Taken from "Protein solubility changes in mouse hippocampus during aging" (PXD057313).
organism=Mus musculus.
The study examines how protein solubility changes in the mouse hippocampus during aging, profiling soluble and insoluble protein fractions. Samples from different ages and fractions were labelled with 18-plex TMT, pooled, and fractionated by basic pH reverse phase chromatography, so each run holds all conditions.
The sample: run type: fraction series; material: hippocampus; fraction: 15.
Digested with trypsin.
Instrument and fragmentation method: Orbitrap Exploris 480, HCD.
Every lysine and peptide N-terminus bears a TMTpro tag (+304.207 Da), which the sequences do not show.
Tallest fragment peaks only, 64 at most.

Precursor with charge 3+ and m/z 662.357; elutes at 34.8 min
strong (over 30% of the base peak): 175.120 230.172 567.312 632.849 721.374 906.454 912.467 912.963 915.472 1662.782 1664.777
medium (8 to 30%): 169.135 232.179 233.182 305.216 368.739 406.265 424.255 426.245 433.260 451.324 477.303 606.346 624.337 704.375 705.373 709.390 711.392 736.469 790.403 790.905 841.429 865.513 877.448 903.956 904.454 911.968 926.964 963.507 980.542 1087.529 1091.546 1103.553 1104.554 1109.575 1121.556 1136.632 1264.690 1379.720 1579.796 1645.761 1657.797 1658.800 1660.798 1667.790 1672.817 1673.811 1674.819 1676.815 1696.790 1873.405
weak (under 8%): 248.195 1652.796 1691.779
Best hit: TAEDQGVDEKER
Reliability: 0.99
Alternatives: -
Intensity explained: 34%
Bonds covered: 10 of 11
Protein match: Guanine nucleotide-binding protein G(olf) subunit alpha (Gnal, Q8CGK7)
Residues: 10-21
Organism: Mus musculus
Neutral mass: 1984.049 Da
Order taken from the database: K10-E11
Peak annotations:
mz,ion
175.120,y1
305.216,tag ion
368.739,y3^2+
406.265,b1
424.255,y4-18^2+
433.260,y4^2+
477.303,b2
606.346,b3
624.337,y8-17^2+
632.849,y8^2+
721.374,b4
736.469,y3
790.403,y11^2+
790.905,y11^2+ M+1
865.513,y4
906.454,b6
963.507,y5-17
980.542,y5
1136.632,y7
1264.690,y8
1379.720,y9
1579.796,y11